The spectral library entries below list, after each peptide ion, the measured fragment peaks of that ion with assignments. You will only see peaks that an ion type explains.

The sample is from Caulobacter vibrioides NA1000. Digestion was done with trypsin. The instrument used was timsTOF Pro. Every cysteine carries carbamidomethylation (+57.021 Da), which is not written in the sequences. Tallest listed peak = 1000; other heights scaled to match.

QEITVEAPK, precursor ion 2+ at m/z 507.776
{226.154, 67} "y2-H2O"; {230.113, 53} "a2"; {240.097, 116} "b2-H2O"; {244.166, 204} "y2"; {315.200, 67} "y3"
{354.167, 72} "b3-NH3"; {371.191, 39} "b3"; {379.228, 69} "y7²⁺"; {426.238, 50} "y4-H2O"; {444.246, 386} "y4"
{454.228, 195} "b4-H2O"; {455.211, 118} "b4-NH3"; {543.314, 197} "y5"; {553.292, 213} "b5-H2O"; {644.359, 1000} "y6"
{682.340, 332} "b6-H2O"; {739.433, 32} "y7-H2O"; {753.379, 122} "b7-H2O"; {757.445, 141} "y7"; {868.441, 36} "b8"
{886.486, 52} "y8"
Confidence: secure

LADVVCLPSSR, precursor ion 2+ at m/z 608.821
{272.125, 22} "int(PSS)"; {286.138, 64} "int(ADV)"; {314.170, 19} "int(DVV)"; {371.227, 83} "a4"; {385.205, 48} "int(ADVV)"
{399.224, 250} "b4"; {429.209, 31} "y4-NH3"; {446.236, 505} "y4"; {474.198, 35} "int(DVVC)"; {498.293, 73} "b5"
{516.766, 16} "y9²⁺"; {542.287, 21} "y5-NH3"; {559.319, 214} "y5"; {658.316, 53} "b6"; {719.350, 1000} "y6"
{743.415, 44} "a7"; {771.404, 69} "b7"; {818.417, 561} "y7"; {917.486, 220} "y8"; {1032.515, 181} "y9"
{1103.558, 60} "y10"
Confidence: secure

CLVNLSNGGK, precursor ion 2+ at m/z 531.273
{246.125, 1000} "a2"; {256.106, 52} "b2-H2O"; {274.122, 128} "b2"; {345.189, 66} "a3"; {373.189, 97} "b3"
{445.198, 247} "y5-NH3"; {459.237, 67} "a4"; {462.229, 359} "y5"; {487.235, 61} "b4"; {557.310, 59} "y6-H2O"
{575.310, 342} "y6"; {600.318, 61} "b5"; {672.339, 81} "y7-NH3"; {689.358, 760} "y7"; {788.420, 981} "y8"
{901.513, 73} "y9"
Confidence: secure

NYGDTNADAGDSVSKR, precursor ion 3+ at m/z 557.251
{250.120, 103} "a2"; {279.672, 199} "y5-H2O²⁺"; {365.698, 161} "y7-H2O²⁺"; {390.252, 209} "y3"; {410.223, 370} "y8²⁺"
{467.734, 339} "y9²⁺"; {503.255, 137} "y10²⁺"; {560.278, 421} "y11²⁺"; {576.343, 106} "y5"; {601.792, 161} "y12-H2O²⁺"
{610.791, 159} "y12²⁺"; {668.318, 118} "y13²⁺"; {688.313, 606} "y14-NH3²⁺"; {696.824, 1000} "y14²⁺"; {719.268, 120} "b7-NH3"
{748.398, 757} "y7"; {778.352, 185} "y15²⁺"; {801.423, 111} "y8-H2O"; {819.439, 221} "y8"; {834.282, 125} "b8-NH3"
Confidence: secure